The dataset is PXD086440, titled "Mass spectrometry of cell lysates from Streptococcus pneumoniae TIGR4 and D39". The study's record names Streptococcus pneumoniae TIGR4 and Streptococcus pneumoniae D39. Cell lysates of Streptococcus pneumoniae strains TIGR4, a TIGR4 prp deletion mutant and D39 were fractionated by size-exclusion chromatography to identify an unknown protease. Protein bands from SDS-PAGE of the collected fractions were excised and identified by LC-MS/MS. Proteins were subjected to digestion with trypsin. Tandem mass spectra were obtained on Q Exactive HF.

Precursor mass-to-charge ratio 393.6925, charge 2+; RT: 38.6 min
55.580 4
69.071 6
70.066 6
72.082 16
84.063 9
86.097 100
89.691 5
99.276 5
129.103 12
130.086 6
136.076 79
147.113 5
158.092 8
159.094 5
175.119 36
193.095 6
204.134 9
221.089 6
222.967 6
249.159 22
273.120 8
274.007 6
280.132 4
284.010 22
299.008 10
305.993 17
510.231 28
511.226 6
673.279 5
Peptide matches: no reliable match
Observed mass: 785.370 Da